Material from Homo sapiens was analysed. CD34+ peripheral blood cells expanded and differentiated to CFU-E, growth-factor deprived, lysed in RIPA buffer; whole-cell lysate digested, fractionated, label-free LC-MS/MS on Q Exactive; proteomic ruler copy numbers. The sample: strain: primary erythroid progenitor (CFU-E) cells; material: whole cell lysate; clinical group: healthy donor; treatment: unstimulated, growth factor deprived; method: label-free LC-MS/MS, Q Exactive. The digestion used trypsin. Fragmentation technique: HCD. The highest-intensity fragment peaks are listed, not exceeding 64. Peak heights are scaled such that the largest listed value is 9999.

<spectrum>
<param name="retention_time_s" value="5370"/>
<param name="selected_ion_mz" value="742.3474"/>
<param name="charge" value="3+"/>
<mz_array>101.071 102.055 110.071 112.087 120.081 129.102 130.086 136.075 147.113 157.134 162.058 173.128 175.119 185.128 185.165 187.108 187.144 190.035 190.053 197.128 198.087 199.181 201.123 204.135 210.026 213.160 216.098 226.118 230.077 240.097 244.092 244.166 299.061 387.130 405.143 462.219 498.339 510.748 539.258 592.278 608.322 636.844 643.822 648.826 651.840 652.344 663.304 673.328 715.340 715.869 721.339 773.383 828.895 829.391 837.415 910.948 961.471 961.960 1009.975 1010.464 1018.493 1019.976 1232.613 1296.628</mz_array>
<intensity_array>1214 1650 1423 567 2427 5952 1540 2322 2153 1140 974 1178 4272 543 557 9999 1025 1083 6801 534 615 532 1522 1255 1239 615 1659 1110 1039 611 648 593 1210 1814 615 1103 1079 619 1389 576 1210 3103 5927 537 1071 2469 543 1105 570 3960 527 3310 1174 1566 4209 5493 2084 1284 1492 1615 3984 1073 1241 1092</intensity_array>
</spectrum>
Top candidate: (+42.01)-M(+15.99)NTFQDQSGSSSNREPLLR (99%)
PTMs: acetylation on the N-terminus and oxidation on M1
Molecular formula: C90H145N29O35S
Monoisotopic mass: 2224.0179 Da
Mass error: +1.1 ppm
Explained intensity: 44%
Backbone bonds with an ion: 10 of 18
Taxon: Homo sapiens
Measured neutral mass: 2224.020 Da
Order taken from the database: G9-E15, P16-L18
Identified fragments:
101.071: immonium Q
102.055: immonium E
112.087: immonium R-NH3
120.081: immonium F
162.058: a1
175.119: y1
190.053: b1
240.097: b2-CH4SO
387.130: b3-H2O
405.143: b3
498.339: y4
608.322: y11^2+
651.840: y12^2+
715.869: y13^2+
773.383: y14^2+
828.895: y15-NH3^2+
829.391: y15-NH3^2+ M+1
837.415: y15^2+
910.948: y16^2+
961.471: y17^2+
1009.975: y18-NH3^2+
1018.493: y18^2+